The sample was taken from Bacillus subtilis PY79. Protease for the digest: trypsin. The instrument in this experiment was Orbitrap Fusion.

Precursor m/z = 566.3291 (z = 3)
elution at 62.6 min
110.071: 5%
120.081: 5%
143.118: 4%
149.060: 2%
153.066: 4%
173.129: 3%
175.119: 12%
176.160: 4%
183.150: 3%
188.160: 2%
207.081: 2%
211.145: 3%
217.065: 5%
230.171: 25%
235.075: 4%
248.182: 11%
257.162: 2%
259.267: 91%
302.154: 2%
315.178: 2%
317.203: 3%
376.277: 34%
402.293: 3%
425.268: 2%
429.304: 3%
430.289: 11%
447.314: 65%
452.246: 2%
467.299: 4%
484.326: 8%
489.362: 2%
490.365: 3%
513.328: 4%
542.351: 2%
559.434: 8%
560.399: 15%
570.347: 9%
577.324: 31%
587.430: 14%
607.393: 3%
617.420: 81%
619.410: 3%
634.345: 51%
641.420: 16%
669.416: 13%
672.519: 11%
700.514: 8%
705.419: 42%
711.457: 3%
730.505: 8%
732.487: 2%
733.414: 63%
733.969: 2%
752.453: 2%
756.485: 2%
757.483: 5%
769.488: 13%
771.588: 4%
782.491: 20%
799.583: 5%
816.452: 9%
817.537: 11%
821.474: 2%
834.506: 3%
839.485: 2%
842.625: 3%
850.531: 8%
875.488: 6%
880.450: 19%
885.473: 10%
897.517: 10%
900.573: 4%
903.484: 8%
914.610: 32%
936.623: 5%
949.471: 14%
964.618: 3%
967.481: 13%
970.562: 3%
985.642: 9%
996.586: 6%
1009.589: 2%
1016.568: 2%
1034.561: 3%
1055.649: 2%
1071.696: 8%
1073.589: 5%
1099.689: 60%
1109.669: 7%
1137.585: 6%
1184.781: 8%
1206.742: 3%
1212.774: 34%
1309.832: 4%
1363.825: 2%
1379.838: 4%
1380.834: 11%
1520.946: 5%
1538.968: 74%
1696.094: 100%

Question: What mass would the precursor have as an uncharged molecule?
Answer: The neutral mass is 1695.965 Da, from (m/z − 1.00728) × 3.

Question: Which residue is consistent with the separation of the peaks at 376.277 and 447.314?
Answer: The gap is 71.037, which matches alanine (A), residue mass 71.037.

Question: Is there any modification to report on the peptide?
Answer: Yes, it has a TMT 6/10/11-plex tag on the N-terminus, oxidation on M3, oxidation on M6 and a TMT 6/10/11-plex tag on K12.

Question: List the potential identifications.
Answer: [TMT6plex]-SIM[Oxidation]GVM[Oxidation]SLGIAK[TMT6plex]
Probability: 99%

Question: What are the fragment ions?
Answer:
mz,ion
376.277,y1
447.314,y2
560.399,y3
617.420,y4
730.505,y5
817.537,y6
317.203,b1
430.289,b2
577.324,b3
634.345,b4
733.414,b5
880.450,b6
967.481,b7
1137.585,b9
429.304,y2-H2O
900.573,y7-CH4SO
513.328,b3-CH4SO
570.347,b4-CH4SO
669.416,b5-CH4SO
816.452,b6-CH4SO
903.484,b7-CH4SO
949.471,b7-H2O
1016.568,b8-CH4SO
1073.589,b9-CH4SO
402.293,a2
705.419,a5
230.171,tag ion

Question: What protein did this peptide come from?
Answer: Phosphocarrier protein HPr (ptsH, P08877), residues 46 to 57.

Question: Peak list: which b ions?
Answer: b1, b2, b3, b4, b5, b6, b7 and b9.

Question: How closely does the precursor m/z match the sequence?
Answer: The calculated m/z comes out at 566.3296, for an error of -0.8 ppm.